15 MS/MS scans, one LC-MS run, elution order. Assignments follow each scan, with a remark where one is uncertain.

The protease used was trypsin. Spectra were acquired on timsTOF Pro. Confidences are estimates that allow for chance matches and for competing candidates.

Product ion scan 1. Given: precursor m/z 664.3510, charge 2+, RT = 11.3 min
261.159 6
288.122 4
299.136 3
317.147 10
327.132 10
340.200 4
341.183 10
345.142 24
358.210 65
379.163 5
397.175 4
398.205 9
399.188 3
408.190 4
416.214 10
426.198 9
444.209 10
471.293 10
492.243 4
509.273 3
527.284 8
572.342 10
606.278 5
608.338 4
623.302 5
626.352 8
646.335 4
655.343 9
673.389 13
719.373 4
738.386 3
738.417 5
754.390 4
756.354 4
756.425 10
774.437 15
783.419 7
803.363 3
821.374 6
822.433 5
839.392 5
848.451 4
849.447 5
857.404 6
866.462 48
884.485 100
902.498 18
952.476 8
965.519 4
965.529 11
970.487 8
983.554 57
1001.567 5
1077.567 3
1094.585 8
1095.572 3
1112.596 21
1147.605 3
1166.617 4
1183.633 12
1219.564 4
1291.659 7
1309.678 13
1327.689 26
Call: GSAEVQT[-18.0106]TTLPNK, probability 0.75 / something else, probability 0.25
Annotation: 261.159 (y2); 288.122 (int SAE); 317.147 (a4); 327.132 (b4-H2O); 340.200 (y3-H2O); 341.183 (y3-NH3); 345.142 (b4); 358.210 (y3); 416.214 (a5); 426.198 (b5-H2O); 444.209 (b5); 471.293 (y4); 572.342 (y5); 655.343 (precursor-H2O^2); 673.389 (y6); 738.417 (y7-H2O); 756.354 (b8); 756.425 (y7); 839.392 (b9-H2O); 857.404 (b9); 884.485 (y8); 952.476 (b10-H2O); 970.487 (b10); 983.554 (y9); 1094.585 (y10-H2O); 1095.572 (y10-NH3); 1112.596 (y10); 1166.617 (y11-NH3); 1183.633 (y11); 1327.689 (precursor)

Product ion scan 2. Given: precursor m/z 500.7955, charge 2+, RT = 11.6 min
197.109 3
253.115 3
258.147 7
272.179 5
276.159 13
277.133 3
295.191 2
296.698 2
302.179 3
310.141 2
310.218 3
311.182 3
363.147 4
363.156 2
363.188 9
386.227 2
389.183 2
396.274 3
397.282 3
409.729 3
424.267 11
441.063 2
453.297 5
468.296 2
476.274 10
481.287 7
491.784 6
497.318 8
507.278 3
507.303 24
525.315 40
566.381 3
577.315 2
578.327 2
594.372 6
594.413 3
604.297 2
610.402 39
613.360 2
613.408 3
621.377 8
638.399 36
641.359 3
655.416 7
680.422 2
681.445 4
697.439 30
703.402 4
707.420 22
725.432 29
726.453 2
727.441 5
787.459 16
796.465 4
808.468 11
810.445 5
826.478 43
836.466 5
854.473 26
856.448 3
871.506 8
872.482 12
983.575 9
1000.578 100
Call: GRPLTLSEK, probability 0.99
Monoisotopic mass: 999.5713 Da | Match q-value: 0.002
Annotation: 258.147 (y2-H2O); 276.159 (y2); 311.182 (b3); 363.188 (y3); 396.274 (a4); 424.267 (b4); 468.296 (int RPLT); 476.274 (y4); 491.784 (precursor-H2O^2); 497.318 (a5); 507.303 (b5-H2O); 525.315 (b5); 577.315 (y5); 610.402 (a6); 621.377 (b6-NH3); 638.399 (b6); 697.439 (a7); 707.420 (b7-H2O); 725.432 (b7); 787.459 (y7); 826.478 (a8); 836.466 (b8-H2O); 854.473 (b8); 1000.578 (precursor)

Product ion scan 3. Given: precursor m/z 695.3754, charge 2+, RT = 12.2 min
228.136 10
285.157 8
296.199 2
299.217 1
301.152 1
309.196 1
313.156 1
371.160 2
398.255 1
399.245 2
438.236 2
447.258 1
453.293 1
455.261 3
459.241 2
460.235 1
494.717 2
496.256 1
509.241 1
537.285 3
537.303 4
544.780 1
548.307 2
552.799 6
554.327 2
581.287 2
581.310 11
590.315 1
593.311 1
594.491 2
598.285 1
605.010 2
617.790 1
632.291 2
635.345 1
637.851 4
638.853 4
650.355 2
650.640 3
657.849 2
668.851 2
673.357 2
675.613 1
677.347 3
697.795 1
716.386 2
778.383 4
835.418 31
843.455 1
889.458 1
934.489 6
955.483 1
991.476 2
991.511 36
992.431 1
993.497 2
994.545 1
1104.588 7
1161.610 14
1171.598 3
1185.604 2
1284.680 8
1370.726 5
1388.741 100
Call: NLGIGVGETTKDGK at M+1, probability 0.99
Monoisotopic mass: 1387.7307 Da | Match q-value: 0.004
Annotation: 228.136 (b2); 285.157 (b3); 301.152 (y3-H2O); 438.236 (b5-NH3); 447.258 (y4); 455.261 (b5); 496.256 (y10^2); 537.303 (b6-NH3); 548.307 (y5); 552.799 (y11^2); 554.327 (b6); 581.310 (y12^2); 593.311 (b12^2); 637.851 (y13^2); 778.383 (y7); 835.418 (y8); 934.489 (y9); 991.511 (y10); 1104.588 (y11); 1161.610 (y12); 1185.604 (b12); 1388.741 (precursor)

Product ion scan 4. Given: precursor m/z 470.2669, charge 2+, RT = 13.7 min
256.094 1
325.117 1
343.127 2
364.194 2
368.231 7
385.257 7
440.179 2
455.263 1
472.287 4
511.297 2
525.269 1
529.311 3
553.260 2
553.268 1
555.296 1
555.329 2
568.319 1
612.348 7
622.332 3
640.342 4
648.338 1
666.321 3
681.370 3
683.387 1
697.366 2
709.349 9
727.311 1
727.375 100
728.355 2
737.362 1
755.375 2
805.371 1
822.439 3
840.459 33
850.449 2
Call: VLDT[-18.0106]GSPIR, probability 0.85 / something else, probability 0.15
Monoisotopic mass: 938.5185 Da | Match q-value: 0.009
Annotation: 256.094 (int DT[-18.0106]G); 343.127 (int DT[-18.0106]GS); 364.194 (y7^2); 368.231 (y3-NH3); 385.257 (y3); 455.263 (y4-NH3); 472.287 (y4); 511.297 (y5-H2O); 529.311 (y5); 612.348 (y6); 727.375 (y7); 840.459 (y8)

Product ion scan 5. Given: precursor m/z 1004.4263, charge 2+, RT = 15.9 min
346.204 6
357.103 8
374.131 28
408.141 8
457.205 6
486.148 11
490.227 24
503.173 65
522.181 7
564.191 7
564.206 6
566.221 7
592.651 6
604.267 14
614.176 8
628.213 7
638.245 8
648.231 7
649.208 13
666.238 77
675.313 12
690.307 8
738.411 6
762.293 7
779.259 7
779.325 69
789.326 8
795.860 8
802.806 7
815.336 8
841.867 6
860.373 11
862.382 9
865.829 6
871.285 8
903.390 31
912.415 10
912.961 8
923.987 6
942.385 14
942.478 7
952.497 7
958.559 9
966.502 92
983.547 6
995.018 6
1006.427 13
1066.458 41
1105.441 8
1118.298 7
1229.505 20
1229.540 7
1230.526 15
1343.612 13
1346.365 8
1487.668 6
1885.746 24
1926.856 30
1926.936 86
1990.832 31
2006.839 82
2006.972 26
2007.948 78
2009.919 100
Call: [+57.0215]-SNDEYIYYNNANNNDK, probability 0.65 / SND[+57.0215]EYIYYNNANNNDK, probability 0.05 / something else, probability 0.30
The site of the modification is ambiguous.
Annotation (best match): 357.103 (b3-NH3); 374.131 (b3); 408.141 (int DEY); 486.148 (b4-NH3); 490.227 (y4); 503.173 (b4); 522.181 (int NDEY); 604.267 (y5); 638.245 (a5); 648.231 (b5-H2O); 649.208 (b5-NH3); 666.238 (b5); 675.313 (y6); 762.293 (b6-NH3); 779.325 (b6); 903.390 (y8); 942.385 (b7); 1066.458 (y9); 1105.441 (b8); 1229.505 (y10); 1487.668 (y12-H2O)

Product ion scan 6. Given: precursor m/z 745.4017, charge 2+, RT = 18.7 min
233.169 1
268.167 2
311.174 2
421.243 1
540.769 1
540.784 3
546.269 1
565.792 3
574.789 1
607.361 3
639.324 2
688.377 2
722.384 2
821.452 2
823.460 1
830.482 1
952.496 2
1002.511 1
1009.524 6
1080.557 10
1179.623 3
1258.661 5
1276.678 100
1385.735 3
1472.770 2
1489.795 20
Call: NVPVAGMVDK[+57.0215]FQK, probability 0.65 / NVPVAGMVDKFQK[+57.0215], probability 0.05 / something else, probability 0.30
The site of the modification is ambiguous.
Annotation (best match): 268.167 (int PVA); 311.174 (b3); 540.784 (y9^2); 607.361 (y4); 688.377 (y12^2); 722.384 (y5); 821.452 (y6); 952.496 (y7); 1009.524 (y8); 1080.557 (y9); 1179.623 (y10); 1258.661 (y11-H2O); 1276.678 (y11); 1489.795 (precursor)

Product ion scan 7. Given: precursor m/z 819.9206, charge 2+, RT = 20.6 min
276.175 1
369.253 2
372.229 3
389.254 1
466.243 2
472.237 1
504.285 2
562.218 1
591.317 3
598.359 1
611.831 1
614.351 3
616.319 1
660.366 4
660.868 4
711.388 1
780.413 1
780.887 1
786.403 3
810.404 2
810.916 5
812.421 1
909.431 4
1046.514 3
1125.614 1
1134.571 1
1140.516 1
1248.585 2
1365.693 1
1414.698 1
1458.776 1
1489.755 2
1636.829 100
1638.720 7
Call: FKLDSPYGDELPQK at M+2, probability 0.90
Monoisotopic mass: 1635.8144 Da
Annotation: 276.175 (b2); 372.229 (y3); 389.254 (b3); 504.285 (b4); 591.317 (b5); 614.351 (y5); 786.403 (y7); 810.404 (precursor-NH3^2); 1046.514 (y9); 1248.585 (y11); 1489.755 (y13); 1636.829 (precursor)

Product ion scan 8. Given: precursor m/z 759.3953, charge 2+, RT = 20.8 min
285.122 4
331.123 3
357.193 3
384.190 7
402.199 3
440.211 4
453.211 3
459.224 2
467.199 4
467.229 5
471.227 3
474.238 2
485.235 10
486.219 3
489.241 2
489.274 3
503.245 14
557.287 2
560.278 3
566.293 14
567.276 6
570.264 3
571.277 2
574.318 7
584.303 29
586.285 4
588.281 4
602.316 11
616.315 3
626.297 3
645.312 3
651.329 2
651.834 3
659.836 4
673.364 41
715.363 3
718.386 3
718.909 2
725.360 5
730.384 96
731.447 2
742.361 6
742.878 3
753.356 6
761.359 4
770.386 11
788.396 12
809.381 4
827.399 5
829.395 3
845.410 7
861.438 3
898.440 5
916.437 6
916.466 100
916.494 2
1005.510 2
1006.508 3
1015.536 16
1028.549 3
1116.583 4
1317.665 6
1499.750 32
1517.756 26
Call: SLSNTVWGPSSNIR, probability 0.99
Monoisotopic mass: 1516.7634 Da | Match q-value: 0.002
Annotation: 384.190 (b4-H2O); 402.199 (b4); 485.235 (b5-H2O); 486.219 (b5-NH3); 489.274 (y4); 503.245 (b5); 574.318 (a6); 584.303 (b6-H2O); 602.316 (b6); 673.364 (y6); 730.384 (y7); 770.386 (b7-H2O); 788.396 (b7); 827.399 (b8-H2O); 845.410 (b8); 916.466 (y8); 1015.536 (y9); 1116.583 (y10); 1317.665 (y12)

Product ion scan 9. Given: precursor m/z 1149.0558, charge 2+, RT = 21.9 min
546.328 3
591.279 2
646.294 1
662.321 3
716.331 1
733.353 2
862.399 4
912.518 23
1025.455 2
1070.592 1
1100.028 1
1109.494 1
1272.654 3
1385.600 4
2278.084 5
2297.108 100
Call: ALYNEAAEYSDGTPPTASQLAK, probability 0.90
Monoisotopic mass: 2296.0859 Da | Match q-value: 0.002
Annotation: 546.328 (y5); 591.279 (b5); 662.321 (b6); 716.331 (b7-NH3); 733.353 (b7); 862.399 (b8); 912.518 (y9); 1025.455 (b9); 1070.592 (y11); 1272.654 (y13); 1385.600 (b13); 2297.108 (precursor)

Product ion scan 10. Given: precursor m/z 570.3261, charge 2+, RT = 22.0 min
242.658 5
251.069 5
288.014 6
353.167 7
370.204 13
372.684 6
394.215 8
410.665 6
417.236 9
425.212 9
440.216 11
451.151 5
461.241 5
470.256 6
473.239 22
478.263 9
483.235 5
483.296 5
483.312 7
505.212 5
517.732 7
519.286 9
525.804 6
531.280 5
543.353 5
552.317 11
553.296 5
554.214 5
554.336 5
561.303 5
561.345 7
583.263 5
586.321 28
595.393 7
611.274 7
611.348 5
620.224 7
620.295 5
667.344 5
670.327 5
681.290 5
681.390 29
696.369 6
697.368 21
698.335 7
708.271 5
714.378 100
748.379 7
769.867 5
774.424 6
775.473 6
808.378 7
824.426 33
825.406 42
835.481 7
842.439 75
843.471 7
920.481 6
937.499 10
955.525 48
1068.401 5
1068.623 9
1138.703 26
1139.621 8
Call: ALLQQIASE[-18.0106]GK, probability 0.45 / ALLQQIAS[-18.0106]EGK, probability 0.40
The site of the modification is ambiguous.
Annotation (best match): 473.239 (y5); 478.263 (y9^2); 483.296 (int LLQQ); 525.804 (y10-H2O^2); 554.336 (b5); 586.321 (y6); 696.369 (y7-H2O); 714.378 (y7); 824.426 (y8-H2O); 825.406 (y8-NH3); 842.439 (y8); 937.499 (y9-H2O); 955.525 (y9); 1068.623 (y10)

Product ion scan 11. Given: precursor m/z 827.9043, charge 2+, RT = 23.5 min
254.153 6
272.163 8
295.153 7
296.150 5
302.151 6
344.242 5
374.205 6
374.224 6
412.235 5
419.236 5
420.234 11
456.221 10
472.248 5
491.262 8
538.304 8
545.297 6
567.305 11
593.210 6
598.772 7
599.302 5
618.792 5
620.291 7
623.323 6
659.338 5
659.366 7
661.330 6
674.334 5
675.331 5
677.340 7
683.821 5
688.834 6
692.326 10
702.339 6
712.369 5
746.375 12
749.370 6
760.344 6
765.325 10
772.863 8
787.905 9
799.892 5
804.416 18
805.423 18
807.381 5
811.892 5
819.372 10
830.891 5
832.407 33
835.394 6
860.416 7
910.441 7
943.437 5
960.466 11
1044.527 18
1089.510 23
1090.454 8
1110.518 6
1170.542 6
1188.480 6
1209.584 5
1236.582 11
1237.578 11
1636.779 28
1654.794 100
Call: GTIFFEQSGE[+14.0157]SDPVK, probability 0.80 / something else, probability 0.20
Annotation: 254.153 (b3-H2O); 272.163 (b3); 419.236 (b4); 545.297 (y5); 618.792 (y11^2); 677.340 (b6-H2O); 683.821 (y12-NH3^2); 692.326 (y12^2); 832.407 (y8); 910.441 (b8); 943.437 (y9-NH3); 960.466 (y9); 1089.510 (y10); 1110.518 (b10); 1236.582 (y11); 1237.578 (y11 M+1)

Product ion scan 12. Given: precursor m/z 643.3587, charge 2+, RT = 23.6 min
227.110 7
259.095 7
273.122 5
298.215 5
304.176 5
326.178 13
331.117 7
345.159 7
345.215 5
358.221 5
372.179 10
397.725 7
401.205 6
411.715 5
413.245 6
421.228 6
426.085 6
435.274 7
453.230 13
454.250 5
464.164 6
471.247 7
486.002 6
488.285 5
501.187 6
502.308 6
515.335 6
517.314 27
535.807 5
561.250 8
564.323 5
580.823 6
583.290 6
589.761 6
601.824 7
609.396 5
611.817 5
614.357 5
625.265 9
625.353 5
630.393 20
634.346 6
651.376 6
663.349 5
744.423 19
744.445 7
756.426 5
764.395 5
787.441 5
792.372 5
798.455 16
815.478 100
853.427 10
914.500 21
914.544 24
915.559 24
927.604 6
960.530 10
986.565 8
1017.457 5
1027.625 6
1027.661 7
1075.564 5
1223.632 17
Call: none found

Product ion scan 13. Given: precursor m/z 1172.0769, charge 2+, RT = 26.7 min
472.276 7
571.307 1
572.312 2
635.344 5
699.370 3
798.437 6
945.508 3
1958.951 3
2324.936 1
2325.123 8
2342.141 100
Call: IATDAVQVFGGNGFNSEYPVEK at M+1, probability 0.85 / something else, probability 0.15
Monoisotopic mass: 2341.1226 Da | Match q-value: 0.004
Annotation: 472.276 (y4); 571.307 (b6); 572.312 (b6 M+1); 635.344 (y5); 699.370 (b7); 798.437 (b8); 945.508 (b9); 2342.141 (precursor)

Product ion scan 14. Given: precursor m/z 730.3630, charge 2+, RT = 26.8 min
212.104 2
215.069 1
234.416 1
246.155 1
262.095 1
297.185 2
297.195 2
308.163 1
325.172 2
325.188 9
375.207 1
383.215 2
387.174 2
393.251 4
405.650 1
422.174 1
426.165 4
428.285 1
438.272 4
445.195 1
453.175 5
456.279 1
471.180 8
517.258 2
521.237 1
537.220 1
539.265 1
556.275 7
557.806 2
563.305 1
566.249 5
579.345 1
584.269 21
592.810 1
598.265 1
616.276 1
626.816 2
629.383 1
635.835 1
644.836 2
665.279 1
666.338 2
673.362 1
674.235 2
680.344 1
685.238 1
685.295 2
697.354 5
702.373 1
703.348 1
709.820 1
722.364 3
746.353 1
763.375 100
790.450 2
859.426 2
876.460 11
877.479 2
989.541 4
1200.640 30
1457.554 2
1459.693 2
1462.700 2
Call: [+57.0215]-DSPNLIPSAFDAR, probability 0.30 / D[+57.0215]SPNLIPSAFDAR, probability 0.10 / something else, probability 0.60
The site of the modification is ambiguous.
Annotation (best match): 212.104 (int PN); 246.155 (y2); 325.188 (int PNL); 438.272 (int PNLI); 453.175 (b4-H2O); 471.180 (b4); 556.275 (a5); 584.269 (b5); 697.354 (b6); 746.353 (y7-NH3); 763.375 (y7); 859.426 (y8-NH3); 876.460 (y8); 989.541 (y9); 1200.640 (y11)

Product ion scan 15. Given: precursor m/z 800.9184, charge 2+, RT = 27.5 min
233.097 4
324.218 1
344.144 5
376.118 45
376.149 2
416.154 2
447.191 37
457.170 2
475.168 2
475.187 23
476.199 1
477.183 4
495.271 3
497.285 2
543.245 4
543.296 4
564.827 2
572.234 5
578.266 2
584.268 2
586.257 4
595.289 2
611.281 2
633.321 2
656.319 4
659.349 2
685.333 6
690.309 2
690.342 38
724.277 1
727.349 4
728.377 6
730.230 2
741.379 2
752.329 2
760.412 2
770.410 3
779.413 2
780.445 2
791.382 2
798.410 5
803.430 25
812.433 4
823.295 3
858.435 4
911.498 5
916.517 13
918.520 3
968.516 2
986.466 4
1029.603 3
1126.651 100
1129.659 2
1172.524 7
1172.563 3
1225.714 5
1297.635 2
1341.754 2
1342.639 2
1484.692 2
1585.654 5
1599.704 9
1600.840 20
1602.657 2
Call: unidentified